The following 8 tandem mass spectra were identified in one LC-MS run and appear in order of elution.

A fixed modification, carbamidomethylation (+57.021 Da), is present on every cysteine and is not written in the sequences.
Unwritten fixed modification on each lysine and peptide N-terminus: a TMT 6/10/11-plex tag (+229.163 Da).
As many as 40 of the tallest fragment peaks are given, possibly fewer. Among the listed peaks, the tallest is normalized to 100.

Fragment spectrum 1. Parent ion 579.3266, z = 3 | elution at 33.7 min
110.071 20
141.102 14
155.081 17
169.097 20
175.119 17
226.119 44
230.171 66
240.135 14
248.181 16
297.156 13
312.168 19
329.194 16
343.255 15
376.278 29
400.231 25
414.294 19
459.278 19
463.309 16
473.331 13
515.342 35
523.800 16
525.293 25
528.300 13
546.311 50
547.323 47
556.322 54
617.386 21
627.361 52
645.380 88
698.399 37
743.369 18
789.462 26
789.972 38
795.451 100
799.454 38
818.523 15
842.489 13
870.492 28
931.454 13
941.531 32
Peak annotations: y1 (175.119); y3 (329.194); y4 (400.231); y6 (556.322); y7 (627.361); y8 (698.399); y9 (795.451); b3 (546.311); b4 (645.380); b6 (799.454); b7 (870.492); b8 (941.531); y3-NH3 (312.168); b3-H2O (528.300); a4 (617.386); AP-CO internal (141.102); PG internal (155.081); AP internal (169.097); PGA internal (226.119); AAP internal (240.135); PGAA internal (297.156); whole tag (230.171)
First choice: NTTVPGAAPAAGVAPGR [confident]
Molecular formula: C72[13C]4H127N22[15N]O23 | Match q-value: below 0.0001

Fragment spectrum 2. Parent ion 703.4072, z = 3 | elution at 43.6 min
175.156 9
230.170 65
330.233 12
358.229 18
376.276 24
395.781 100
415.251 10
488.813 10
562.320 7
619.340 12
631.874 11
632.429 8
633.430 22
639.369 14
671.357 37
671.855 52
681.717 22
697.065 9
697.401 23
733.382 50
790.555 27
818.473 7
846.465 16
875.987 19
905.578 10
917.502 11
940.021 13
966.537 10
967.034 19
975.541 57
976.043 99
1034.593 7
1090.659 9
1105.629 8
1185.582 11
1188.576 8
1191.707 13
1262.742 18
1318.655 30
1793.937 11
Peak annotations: y1 (376.276); y3 (790.555); y3++ (395.781); y4 (905.578); y5++ (488.813); y6 (1090.659); y7 (1191.707); y8 (1262.742); y8++ (631.874); y13++ (875.987); b1 (358.229); b2 (415.251); b3 (562.320); b4 (619.340); b5 (733.382); b6 (846.465); b7 (917.502); b11 (1318.655); a1 (330.233); a6 (818.473); parent-H2O+++ (697.401); whole tag (230.170)
First choice: QGFGNIATNADGKK [confident]
Molecular formula: C84[13C]12H157N22[15N]3O27 | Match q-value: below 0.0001

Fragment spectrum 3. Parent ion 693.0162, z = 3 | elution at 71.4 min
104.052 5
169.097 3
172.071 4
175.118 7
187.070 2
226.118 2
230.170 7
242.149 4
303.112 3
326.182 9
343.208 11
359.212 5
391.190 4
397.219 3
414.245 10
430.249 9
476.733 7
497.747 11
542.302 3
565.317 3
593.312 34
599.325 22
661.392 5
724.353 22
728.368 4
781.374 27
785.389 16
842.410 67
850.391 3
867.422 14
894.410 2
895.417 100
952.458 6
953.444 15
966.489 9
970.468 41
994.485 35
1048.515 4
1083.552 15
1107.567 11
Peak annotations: y1 (175.118); y3 (343.208); y4 (414.245); y5 (542.302); y6 (599.325); y7 (728.368); y8 (785.389); y9 (842.410); y10 (970.468); y11 (1083.552); b1 (359.212); b2 (430.249); b3 (593.312); b4 (724.353); b5 (781.374); b6 (895.417); b7 (994.485); b8 (1107.567); y3-NH3 (326.182); y4-NH3 (397.219); y10-H2O (952.458); y10-NH3 (953.444); y10-H2O++ (476.733); a3 (565.317); a6 (867.422); a7 (966.489); AP internal (169.097); GN internal (172.071); GE internal (187.070); LQ internal (242.149); MGN internal (303.112); imm. M (104.052); whole tag (230.170)
First choice: EAYMGNVLQGGEGQAPAR [confident]
Molecular formula: C85[13C]4H142N25[15N]O29S | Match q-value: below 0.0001

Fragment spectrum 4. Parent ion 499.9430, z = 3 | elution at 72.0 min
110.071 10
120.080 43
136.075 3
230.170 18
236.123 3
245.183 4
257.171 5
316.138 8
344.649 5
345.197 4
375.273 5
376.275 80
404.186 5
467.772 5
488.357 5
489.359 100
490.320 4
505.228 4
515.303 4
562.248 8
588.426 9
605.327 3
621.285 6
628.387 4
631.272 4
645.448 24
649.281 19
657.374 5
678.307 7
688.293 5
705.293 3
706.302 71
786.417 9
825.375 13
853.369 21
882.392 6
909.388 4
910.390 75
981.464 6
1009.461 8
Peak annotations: y1 (376.275); y2 (489.359); y2++ (245.183); y3 (588.426); y4 (645.448); b1 (345.197); b2 (505.228); b3 (562.248); b4 (649.281); b5 (706.302); b6 (853.369); b7 (910.390); b8 (1009.461); b4-H2O (631.272); b5-H2O (688.293); a4 (621.285); a5 (678.307); a6 (825.375); a7 (882.392); a8 (981.464); imm. F (120.080); whole tag (230.170)
First choice: DCGSGFGVIK [confident]
Molecular formula: C60[13C]8H110N14[15N]2O19S | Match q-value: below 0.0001

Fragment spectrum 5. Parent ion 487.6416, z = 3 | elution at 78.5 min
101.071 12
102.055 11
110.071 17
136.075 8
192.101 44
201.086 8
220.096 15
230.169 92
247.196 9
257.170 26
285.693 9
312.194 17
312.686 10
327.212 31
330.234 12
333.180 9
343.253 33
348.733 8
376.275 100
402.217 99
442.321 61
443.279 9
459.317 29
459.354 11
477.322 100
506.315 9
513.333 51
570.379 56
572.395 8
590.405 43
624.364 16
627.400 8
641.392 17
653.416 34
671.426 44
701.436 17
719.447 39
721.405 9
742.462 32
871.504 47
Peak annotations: y1 (376.275); y2 (477.322); y3 (590.405); y4 (719.447); b1 (343.253); b2 (442.321); b3 (570.379); b4 (671.426); b5 (742.462); b6 (871.504); y3-H2O (572.395); y4-H2O (701.436); b4-H2O (653.416); AE internal (201.086); imm. Q (101.071); imm. E (102.055); whole tag (230.169)
First choice: LVQTAELTK [confident]
Molecular formula: C60[13C]8H119N13[15N]2O19 | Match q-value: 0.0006

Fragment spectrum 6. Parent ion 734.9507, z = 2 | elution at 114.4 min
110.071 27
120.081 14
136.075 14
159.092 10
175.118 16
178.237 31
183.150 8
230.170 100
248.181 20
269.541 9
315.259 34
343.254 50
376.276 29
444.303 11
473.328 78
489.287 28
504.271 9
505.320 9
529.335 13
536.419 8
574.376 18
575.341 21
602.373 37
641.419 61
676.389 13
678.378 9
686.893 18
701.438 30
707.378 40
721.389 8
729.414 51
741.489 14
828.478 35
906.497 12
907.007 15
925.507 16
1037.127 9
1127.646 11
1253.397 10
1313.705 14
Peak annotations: y1 (376.276); y2 (473.328); y4 (641.419); b1 (343.254); b2 (529.335); b4 (729.414); b5 (828.478); a1 (315.259); imm. W (159.092); whole tag (230.170)
First choice: IWAEVPAPK [confident]
Molecular formula: C65[13C]8H115N13[15N]2O16 | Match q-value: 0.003

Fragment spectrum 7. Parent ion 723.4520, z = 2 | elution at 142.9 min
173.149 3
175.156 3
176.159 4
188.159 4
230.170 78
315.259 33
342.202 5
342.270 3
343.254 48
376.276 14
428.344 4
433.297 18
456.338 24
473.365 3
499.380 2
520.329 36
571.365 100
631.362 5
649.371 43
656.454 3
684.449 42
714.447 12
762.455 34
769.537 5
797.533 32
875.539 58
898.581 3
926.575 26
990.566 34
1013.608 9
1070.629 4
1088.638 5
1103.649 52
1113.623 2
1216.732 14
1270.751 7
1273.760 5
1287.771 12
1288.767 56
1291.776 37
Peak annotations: y1 (376.276); y2 (433.297); y3 (520.329); y4 (649.371); y5 (762.455); y6 (875.539); y7 (990.566); y8 (1103.649); b1 (343.254); b2 (456.338); b3 (571.365); b4 (684.449); b5 (797.533); b6 (926.575); b7 (1013.608); b8 (1070.629); y4-H2O (631.362); a1 (315.259); a2 (428.344); a4 (656.454); a5 (769.537); a6 (898.581); parent-H2O++ (714.447); LDL internal (342.202); whole tag (230.170)
First choice: ILDLIESGK [confident]
Molecular formula: C60[13C]8H118N12[15N]2O19 | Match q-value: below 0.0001

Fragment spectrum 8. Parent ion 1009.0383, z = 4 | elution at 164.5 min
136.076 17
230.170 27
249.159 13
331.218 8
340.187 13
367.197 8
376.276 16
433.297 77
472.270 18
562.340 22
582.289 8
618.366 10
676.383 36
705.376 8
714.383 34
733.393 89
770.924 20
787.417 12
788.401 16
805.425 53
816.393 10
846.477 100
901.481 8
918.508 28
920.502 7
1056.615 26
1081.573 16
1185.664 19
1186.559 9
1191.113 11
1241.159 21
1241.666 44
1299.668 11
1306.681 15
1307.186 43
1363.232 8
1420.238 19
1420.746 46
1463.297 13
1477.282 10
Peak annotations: y1 (376.276); y2 (433.297); y3 (562.340); y4 (676.383); y5 (805.425); y6 (918.508); y7 (1081.573); b1 (331.218); b4 (618.366); b5 (733.393); b6 (846.477); b8 (1056.615); b9 (1185.664); b19++ (1241.159); b20++ (1306.681); b21++ (1363.232); b22++ (1420.238); y5-H2O (787.417); y5-NH3 (788.401); y6-NH3 (901.481); PIE internal (340.187); PIENQ internal (582.289); imm. Y (136.076); whole tag (230.170); b19++ isotope (1241.666); b20++ isotope (1307.186); b22++ isotope (1420.746)
First choice: TSTVDLPIENQLLWQIDREMLNLYIENEGK [confident]
Molecular formula: C174[13C]8H292N42[15N]2O56S | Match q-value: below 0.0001

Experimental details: Derived from Felis catus. Proteins were subjected to digestion with trypsin. Instrument | Orbitrap Fusion Lumos.